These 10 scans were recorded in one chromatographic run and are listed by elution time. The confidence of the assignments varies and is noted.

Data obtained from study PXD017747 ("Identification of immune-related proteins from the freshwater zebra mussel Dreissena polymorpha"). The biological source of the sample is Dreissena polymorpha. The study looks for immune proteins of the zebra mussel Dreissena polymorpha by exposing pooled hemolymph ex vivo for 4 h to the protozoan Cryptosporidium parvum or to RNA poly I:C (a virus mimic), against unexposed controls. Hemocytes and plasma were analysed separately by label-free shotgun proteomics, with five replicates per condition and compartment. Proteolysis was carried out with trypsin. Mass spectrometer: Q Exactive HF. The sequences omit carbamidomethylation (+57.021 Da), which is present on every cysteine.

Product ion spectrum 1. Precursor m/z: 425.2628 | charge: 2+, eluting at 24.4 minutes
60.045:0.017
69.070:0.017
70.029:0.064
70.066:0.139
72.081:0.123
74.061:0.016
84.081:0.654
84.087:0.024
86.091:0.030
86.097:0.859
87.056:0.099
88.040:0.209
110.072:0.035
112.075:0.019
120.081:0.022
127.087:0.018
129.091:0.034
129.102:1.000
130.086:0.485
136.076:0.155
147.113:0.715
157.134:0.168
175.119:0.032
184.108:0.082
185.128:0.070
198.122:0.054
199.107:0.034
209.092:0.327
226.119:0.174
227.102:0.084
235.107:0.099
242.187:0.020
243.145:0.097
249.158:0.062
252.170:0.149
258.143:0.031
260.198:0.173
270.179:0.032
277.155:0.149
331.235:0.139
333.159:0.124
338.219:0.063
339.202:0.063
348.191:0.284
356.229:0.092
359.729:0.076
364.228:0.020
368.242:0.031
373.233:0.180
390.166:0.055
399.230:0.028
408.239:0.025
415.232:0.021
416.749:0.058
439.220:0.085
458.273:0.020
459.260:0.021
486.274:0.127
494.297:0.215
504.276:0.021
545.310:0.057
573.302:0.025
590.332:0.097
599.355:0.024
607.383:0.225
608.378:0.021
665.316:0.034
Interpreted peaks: 147.11 (y1 +K), 260.20 (y2 +I), 331.24 (y3 +A), 494.30 (y4 +Y), 607.38 (y5 +L), 368.24 (y6²⁺ +K), 243.15 (b2 +NK), 356.23 (b3 +L), 590.33 (b5 +YA), 129.10 (y1-H2O), 130.09 (y1-NH3), 242.19 (y2-H2O), 359.73 (y6-NH3²⁺), 226.12 (b2-NH3), 338.22 (b3-H2O), 339.20 (b3-NH3), 573.30 (b5-NH3), 87.06 (a1), 416.75 (p-NH3²⁺), 157.13 (internal AI-CO), 185.13 (internal AI), 235.11 (internal YA), 249.16 (internal LY-CO), 277.16 (internal LY), 348.19 (internal LYA), 84.08 (immonium K-NH3), 86.10 (immonium L/I), 136.08 (immonium Y)
Candidates:
* NKLYAIK	0.99
Monoisotopic mass: 848.5120 Da
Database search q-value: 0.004
Protein match: Uncharacterized protein (DPMN_187128, A0A9D4DMR7)

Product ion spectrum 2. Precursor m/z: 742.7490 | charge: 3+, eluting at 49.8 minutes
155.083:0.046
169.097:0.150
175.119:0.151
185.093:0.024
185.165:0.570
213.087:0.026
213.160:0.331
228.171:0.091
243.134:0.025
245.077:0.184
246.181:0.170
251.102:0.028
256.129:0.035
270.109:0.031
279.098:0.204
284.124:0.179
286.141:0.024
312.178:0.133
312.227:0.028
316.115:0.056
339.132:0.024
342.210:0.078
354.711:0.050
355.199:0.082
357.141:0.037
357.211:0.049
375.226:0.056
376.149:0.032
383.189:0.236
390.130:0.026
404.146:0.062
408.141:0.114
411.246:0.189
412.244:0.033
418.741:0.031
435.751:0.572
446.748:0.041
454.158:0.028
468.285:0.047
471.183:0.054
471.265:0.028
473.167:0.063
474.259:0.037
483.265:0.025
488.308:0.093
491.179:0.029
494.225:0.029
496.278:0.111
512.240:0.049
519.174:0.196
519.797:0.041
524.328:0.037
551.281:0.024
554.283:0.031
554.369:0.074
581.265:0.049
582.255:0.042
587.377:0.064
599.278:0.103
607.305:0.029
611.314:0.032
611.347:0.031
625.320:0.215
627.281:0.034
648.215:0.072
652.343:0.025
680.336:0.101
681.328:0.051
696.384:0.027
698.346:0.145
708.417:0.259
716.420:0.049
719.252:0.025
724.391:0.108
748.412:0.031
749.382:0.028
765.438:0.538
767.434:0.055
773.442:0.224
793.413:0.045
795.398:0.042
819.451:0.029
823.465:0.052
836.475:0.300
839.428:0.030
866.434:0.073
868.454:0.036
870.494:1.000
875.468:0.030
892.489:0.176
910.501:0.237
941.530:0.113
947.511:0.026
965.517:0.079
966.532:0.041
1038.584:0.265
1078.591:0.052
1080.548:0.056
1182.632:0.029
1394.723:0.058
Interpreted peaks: nothing assigned
Candidates: no peptide assigned

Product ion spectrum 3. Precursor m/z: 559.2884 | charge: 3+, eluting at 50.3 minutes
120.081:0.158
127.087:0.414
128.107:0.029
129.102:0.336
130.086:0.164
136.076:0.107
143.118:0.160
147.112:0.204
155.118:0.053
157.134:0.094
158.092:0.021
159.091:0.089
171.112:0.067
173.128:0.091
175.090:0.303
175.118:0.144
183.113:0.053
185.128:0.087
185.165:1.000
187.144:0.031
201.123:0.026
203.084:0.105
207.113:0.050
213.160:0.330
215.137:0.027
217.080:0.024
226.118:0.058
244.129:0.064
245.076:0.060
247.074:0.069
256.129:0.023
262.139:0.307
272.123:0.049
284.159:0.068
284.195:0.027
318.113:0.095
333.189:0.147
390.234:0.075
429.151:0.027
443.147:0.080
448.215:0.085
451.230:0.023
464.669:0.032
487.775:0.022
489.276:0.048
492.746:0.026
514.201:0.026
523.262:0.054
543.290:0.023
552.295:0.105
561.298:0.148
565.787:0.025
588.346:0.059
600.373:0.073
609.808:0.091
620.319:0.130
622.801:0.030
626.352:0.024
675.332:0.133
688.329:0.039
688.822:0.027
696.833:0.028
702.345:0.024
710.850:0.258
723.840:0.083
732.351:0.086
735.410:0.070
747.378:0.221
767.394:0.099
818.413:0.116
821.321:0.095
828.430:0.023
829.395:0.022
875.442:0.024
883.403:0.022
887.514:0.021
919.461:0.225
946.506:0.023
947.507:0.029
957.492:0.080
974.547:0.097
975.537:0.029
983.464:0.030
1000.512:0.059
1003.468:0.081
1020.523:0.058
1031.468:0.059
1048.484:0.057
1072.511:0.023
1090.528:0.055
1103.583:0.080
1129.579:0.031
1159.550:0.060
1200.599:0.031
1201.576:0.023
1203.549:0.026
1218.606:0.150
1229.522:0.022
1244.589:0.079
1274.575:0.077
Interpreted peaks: 147.11 (y1 +K), 887.51 (y7), 696.83 (y11²⁺), 732.35 (y12²⁺ +A), 213.16 (b2 +VL), 284.20 (b3 +A), 1048.48 (b9), 1244.59 (b11 +PV), 622.80 (b11²⁺), 129.10 (y1-H2O), 130.09 (y1-NH3), 244.13 (y2-NH3), 688.33 (y11-NH3²⁺), 723.84 (y12-NH3²⁺), 1031.47 (b9-NH3), 185.17 (a2)
Candidates:
* VLAM[Oxidation]DENMKPVK[Carbamyl]NK	0.25
* VLAMDENM[Oxidation]KPVK[Carbamyl]NK	0.10

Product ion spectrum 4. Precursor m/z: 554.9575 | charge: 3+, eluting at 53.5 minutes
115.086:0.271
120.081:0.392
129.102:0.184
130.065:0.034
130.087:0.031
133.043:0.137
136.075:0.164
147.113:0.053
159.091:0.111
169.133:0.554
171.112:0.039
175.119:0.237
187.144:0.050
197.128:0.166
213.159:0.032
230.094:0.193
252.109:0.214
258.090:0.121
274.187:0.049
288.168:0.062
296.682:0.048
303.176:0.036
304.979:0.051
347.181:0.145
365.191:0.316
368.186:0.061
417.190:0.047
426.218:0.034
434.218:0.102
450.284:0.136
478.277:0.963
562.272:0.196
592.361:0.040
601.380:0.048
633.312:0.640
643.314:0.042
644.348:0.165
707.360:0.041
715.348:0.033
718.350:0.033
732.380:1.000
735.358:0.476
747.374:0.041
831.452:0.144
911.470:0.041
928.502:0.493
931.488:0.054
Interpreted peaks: 175.12 (y1 +R), 274.19 (y2 +V), 434.22 (y3 +C), 562.27 (y4 +Q), 633.31 (y5 +A), 732.38 (y6 +V), 831.45 (y7 +V), 928.50 (y8 +P), 252.11 (b2 +HN), 365.19 (b3 +L), 478.28 (b4 +L), 288.17 (b5²⁺ +P), 735.36 (b6 +C), 368.19 (b6²⁺), 931.49 (b8 +PV), 417.19 (y3-NH3), 715.35 (y6-NH3), 911.47 (y8-NH3), 347.18 (b3-H2O), 450.28 (a4), 707.36 (a6), 169.13 (internal PV-CO), 171.11 (internal VA), 197.13 (internal PV), 230.09 (internal PC-CO), 258.09 (internal PC), 133.04 (immonium C(cam))
Candidates:
* HNLLPCPVVAQCVR	0.75

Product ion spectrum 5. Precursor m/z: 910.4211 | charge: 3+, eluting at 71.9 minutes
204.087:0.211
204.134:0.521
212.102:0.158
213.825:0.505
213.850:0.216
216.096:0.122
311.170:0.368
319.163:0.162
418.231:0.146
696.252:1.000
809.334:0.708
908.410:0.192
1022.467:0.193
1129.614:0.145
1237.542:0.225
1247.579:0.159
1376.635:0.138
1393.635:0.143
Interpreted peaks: 696.25 (y6), 809.33 (y7 +L), 908.41 (y8 +V), 1022.47 (y9 +N), 1237.54 (y11 +NT), 1393.64 (y13 +GV), 1247.58 (y25-NH3²⁺), 216.10 (internal NT), 311.17 (internal PVN)
Candidates:
* DTPVNVGSGASSYVGVNTNVLGSCGCR at M+2	0.55

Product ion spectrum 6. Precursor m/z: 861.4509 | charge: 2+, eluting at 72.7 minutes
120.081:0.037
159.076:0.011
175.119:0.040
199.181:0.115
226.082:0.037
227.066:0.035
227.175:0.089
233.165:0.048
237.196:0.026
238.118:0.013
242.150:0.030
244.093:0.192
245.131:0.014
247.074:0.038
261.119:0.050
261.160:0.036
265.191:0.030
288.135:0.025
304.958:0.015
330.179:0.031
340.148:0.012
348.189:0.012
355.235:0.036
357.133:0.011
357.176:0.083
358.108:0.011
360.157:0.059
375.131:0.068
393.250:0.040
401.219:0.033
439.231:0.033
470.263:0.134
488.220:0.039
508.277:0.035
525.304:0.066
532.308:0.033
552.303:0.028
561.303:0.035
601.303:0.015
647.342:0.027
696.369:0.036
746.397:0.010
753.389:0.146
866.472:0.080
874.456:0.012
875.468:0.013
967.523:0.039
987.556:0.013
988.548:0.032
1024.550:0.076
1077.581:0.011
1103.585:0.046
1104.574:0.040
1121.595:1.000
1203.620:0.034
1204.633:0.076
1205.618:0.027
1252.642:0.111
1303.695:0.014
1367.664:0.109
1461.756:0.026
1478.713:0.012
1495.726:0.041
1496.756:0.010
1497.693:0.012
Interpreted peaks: nothing assigned
Candidates: no peptide assigned

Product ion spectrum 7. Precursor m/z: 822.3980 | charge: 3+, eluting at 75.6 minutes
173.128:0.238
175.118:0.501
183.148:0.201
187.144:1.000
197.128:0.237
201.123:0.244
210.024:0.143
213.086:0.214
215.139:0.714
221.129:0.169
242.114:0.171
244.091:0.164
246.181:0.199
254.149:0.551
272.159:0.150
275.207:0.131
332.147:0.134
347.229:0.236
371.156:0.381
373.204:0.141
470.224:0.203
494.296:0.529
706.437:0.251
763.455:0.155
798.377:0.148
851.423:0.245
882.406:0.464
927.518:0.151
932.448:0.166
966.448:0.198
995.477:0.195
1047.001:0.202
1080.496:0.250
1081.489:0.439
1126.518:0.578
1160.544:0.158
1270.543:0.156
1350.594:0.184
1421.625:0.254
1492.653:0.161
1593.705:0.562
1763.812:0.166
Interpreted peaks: nothing assigned
Candidates: no confident match

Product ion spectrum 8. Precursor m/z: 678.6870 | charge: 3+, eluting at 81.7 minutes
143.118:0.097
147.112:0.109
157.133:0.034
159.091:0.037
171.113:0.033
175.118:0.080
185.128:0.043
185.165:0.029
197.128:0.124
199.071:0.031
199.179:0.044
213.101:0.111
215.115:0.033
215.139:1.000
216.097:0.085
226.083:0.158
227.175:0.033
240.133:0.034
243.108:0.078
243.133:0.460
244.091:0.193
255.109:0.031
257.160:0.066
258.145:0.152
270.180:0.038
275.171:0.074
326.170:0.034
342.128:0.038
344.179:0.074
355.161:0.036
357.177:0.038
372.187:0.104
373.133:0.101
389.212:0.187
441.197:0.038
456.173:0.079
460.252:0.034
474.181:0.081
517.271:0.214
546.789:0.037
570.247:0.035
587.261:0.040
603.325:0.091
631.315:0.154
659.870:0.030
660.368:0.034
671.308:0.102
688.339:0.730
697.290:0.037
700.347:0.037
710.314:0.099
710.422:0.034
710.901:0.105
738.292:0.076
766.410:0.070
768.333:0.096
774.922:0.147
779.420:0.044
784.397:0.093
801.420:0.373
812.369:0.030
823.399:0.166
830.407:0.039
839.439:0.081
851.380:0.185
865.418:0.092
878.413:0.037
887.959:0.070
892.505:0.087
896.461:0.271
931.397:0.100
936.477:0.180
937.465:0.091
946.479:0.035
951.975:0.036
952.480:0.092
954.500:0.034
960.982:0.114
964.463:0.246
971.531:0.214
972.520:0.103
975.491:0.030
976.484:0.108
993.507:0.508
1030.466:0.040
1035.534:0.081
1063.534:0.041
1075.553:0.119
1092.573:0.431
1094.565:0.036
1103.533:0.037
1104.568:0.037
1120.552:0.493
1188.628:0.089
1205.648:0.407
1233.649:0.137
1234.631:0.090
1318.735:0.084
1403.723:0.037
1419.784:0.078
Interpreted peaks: nothing assigned
Candidates: unassigned

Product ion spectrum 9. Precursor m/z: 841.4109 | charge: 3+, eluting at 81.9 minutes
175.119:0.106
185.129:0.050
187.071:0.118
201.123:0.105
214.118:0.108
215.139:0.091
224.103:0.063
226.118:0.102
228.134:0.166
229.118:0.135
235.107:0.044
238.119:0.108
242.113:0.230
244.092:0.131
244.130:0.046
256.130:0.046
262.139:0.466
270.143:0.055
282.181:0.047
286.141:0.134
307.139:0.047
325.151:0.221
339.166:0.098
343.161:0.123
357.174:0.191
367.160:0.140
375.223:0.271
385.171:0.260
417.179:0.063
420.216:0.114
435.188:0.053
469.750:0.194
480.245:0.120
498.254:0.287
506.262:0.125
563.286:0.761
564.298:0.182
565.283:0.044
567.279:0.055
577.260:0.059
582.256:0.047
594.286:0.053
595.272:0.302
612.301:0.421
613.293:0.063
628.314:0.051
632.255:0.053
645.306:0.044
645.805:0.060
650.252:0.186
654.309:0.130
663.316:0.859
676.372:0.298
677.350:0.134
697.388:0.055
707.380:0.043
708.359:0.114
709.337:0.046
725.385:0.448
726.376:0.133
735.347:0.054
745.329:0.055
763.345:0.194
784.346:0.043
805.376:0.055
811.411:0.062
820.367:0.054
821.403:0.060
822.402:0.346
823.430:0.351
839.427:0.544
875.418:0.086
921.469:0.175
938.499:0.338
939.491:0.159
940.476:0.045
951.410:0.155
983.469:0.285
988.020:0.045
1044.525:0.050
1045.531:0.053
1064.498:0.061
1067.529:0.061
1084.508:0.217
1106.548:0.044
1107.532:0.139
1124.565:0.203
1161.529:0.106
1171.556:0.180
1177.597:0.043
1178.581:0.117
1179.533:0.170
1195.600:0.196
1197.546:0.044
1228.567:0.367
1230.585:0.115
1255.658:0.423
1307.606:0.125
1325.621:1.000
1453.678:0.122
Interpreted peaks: 175.12 (y1 +R), 506.26 (y4 +AYP), 676.37 (y6 +AV), 823.43 (y7 +F), 1045.53 (y18²⁺), 201.12 (b2 +LS), 763.35 (b7), 951.41 (b9 +TS), 1107.53 (b10 +R), 745.33 (b7-H2O), 735.35 (a7)
Candidates:
* LSGGDWFTSRTSACGLFAVAYPR at M+3	0.40

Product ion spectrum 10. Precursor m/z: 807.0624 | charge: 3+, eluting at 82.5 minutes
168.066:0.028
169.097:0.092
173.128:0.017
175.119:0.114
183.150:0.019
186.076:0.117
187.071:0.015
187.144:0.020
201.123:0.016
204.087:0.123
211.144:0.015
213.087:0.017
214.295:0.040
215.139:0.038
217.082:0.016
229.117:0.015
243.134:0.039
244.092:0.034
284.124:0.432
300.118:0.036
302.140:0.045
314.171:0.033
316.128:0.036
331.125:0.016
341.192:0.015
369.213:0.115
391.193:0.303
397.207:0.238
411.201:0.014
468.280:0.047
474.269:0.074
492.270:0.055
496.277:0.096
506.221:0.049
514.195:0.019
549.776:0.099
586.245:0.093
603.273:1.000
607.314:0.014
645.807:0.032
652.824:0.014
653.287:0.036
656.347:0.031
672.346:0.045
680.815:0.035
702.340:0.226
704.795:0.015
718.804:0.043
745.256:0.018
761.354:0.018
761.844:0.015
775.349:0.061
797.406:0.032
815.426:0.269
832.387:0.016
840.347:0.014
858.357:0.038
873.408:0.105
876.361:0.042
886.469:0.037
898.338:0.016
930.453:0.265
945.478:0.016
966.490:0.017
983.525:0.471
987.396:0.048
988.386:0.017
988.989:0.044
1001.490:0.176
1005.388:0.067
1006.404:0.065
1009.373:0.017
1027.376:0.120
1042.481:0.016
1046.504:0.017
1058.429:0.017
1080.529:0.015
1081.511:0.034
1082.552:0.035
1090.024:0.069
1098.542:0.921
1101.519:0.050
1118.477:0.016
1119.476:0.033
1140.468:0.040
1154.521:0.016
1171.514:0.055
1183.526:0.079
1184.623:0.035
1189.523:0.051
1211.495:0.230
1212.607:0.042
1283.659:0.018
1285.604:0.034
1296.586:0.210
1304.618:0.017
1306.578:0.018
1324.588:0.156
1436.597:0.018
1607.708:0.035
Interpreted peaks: nothing assigned
Candidates: unidentified